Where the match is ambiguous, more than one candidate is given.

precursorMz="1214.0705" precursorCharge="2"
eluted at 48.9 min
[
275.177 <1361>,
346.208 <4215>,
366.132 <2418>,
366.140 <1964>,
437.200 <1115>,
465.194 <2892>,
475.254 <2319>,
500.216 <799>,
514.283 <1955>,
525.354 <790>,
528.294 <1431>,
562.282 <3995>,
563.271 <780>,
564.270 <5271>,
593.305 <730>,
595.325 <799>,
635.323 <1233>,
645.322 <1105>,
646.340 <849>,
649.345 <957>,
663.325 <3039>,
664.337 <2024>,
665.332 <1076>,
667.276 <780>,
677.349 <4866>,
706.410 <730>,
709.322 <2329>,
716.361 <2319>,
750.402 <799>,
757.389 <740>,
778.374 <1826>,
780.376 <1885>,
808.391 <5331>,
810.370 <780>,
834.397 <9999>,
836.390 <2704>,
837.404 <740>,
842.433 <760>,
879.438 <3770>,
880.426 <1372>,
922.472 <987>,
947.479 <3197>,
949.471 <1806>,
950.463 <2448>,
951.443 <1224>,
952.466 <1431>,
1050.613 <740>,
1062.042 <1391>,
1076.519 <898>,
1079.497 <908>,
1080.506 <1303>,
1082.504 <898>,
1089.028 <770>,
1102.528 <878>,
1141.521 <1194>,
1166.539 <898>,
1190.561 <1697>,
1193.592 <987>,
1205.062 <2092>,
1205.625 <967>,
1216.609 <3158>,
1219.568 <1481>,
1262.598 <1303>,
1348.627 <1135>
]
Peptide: YSDVVLMAAESANELGNTSEAQK
Est. probability: 99%
Other possibilities: -
Mods: none; Calculated mass: 2426.1271 Da; Precursor error: -0.3 ppm; Neutral mass: 2426.126 Da
Matched peaks: 275.177 is y2+, 346.208 is y3+, 366.132 is b3+, 437.200 is a4+, 465.194 is b4+, 475.254 is y4+, 562.282 is y5+, 564.270 is b5+, 645.322 is y6-H2O+, 663.325 is y6+, 677.349 is b6+, 808.391 is b7+, 810.370 is y16++, 834.397 is y8+, 879.438 is b8+, 922.472 is a9+, 947.479 is y9+, 950.463 is b9+, 1076.519 is y10+, 1079.497 is b10+, 1080.506 is y21-NH3++, 1089.028 is y21++, 1166.539 is b11+, 1190.561 is y11+, 1205.062 is precursor-H2O++, 1219.568 is b12-H2O+, 1348.627 is y13+

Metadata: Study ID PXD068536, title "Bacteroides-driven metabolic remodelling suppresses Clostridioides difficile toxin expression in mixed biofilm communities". Sample organism: Phocaeicola dorei CL02T00C15. The sample: strain: CL02T00C15; medium: SAB+ broth. Digest: trypsin. Mass spectrometer used: timsTOF Pro.